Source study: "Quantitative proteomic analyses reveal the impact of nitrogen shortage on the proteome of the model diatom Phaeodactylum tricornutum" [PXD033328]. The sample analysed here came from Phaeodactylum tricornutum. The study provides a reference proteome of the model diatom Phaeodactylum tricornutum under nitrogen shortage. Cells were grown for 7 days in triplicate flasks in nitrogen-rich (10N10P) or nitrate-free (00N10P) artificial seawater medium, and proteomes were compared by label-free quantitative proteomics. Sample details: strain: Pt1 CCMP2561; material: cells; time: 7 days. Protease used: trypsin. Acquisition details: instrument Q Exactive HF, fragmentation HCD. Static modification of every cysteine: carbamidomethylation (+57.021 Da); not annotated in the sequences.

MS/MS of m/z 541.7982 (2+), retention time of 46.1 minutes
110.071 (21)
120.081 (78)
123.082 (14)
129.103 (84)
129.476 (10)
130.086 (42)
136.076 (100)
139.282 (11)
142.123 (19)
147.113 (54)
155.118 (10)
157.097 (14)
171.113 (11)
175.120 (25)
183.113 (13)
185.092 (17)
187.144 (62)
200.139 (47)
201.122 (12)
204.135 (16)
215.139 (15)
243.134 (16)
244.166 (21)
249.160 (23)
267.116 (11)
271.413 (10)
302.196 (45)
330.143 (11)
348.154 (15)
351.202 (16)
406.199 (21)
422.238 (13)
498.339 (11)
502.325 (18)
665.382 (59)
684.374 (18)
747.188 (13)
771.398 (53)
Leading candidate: ITPSYVAFGK
Estimated confidence: near certain, 99%
PTMs: none; Cleavages seen: 7 of 9; From protein: Heat shock protein 70 (PTTT1_LOCUS41371, A0A8J9TAQ6); Taxon: Phaeodactylum tricornutum; Neutral mass: 1081.582 Da; Order taken from the database: I1-T2, Y5-V6
Ion assignments: {"136.076": "immonium Y", "129.103": "y_1-H2O+", "120.081": "immonium F", "187.144": "a_2+", "147.113": "y_1+", "771.398": "y_7+", "130.086": "y_1-NH3+", "684.374": "y_6+", "185.092": "PS internal", "351.202": "y_3+", "204.135": "y_2+", "215.139": "b_2+", "348.154": "PSY internal", "157.097": "PS-CO internal", "422.238": "y_4+", "171.113": "VA internal", "330.143": "PSY-H2O internal"}